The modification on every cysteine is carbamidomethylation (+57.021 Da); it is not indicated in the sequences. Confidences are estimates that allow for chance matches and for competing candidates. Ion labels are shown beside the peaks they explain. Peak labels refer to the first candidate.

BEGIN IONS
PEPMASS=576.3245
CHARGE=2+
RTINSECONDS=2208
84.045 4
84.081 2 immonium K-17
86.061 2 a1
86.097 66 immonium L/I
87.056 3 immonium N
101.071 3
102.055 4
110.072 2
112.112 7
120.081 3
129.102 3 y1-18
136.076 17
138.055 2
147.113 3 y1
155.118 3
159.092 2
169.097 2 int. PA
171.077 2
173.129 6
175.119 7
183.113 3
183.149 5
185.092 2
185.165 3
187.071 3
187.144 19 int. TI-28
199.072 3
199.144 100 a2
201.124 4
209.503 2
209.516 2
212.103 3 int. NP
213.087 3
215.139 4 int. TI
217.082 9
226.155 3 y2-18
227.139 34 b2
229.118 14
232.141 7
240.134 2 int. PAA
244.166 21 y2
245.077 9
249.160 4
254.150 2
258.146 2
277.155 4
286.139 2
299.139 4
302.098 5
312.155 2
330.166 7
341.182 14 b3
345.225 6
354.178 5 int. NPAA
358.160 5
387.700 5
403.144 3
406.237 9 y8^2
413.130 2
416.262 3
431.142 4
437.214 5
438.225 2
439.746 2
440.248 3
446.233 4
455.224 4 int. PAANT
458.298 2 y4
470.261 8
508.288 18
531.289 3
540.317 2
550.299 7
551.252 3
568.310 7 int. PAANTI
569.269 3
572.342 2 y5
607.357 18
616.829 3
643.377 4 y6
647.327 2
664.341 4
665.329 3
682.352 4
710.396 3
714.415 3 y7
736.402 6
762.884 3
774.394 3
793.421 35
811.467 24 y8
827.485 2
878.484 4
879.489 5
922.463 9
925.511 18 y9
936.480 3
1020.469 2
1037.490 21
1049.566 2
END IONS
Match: [Delta:H(2)C(2)]-SINPAANTIPK
Estimated confidence: 0.80
Other contenders: anything else (confidence 0.20)
Precursor neutral mass: 1150.634 Da

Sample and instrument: Organism(s): Synechocystis sp. PCC 6803 substr. GT-I. Sample conditions: strain: PCC 6803 substrain GT-I; material: cells; medium: BG-11; setting: turbidostat photobioreactor, artificial day-night light regime, 7% CO2. Protease: trypsin. These are HCD spectra acquired on Q Exactive HF.